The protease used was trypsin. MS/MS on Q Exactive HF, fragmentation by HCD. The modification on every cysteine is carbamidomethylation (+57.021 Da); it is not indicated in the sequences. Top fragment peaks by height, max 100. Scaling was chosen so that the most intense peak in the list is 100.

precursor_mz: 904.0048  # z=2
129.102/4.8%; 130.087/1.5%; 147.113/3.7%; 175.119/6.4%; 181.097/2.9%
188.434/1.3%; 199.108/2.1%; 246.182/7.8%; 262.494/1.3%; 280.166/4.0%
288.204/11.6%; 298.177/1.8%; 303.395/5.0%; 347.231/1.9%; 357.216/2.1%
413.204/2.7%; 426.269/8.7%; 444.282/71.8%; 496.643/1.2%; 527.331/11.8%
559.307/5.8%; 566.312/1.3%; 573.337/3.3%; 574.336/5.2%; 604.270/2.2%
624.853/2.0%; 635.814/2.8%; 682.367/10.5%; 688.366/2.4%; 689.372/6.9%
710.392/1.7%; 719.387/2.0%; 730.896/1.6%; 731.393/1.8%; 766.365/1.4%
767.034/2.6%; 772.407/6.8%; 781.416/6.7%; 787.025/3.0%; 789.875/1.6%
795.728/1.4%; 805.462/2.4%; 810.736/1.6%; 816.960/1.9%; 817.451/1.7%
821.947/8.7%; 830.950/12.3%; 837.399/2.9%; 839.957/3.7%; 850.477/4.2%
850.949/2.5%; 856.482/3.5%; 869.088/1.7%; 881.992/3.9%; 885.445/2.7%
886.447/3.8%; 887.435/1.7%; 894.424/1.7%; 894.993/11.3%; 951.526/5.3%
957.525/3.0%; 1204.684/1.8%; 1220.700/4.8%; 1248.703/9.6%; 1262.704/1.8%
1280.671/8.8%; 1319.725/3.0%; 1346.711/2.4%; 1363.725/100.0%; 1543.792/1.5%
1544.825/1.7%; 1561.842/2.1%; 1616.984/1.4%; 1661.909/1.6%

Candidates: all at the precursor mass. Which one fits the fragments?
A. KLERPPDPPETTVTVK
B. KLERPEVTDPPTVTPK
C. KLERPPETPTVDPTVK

Answer: C
The matched b and y ions number 10 for A, 8 for B and 20 for C.

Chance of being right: 0.99
Identified fragments:
y1-H2O	129.102
y1-NH3	130.087
y1	147.113
int. TP-H2O	181.097
int. TP	199.108
y2	246.182
int. PTV-H2O	280.166
int. PTV	298.177
y3	347.231
int. PTVD	413.204
y4-H2O	426.269
y4	444.282
b4	527.331
y5	559.307
b10-H2O(2+)	566.312
b11(2+)	624.853
b12(2+)	682.367
b13(2+)	730.896
b13(2+)+i	731.393
b14-H2O(2+)	772.407
b14(2+)	781.416
b15-H2O(2+)	821.947
b15(2+)	830.950
y15(2+)	839.957
b7	850.477
y8	856.482
parent-H2O(2+)	894.993
b8	951.526
y9	957.525
a11	1220.700
b11	1248.703
y12	1280.671
b12-NH3	1346.711
b12	1363.725
b14	1561.842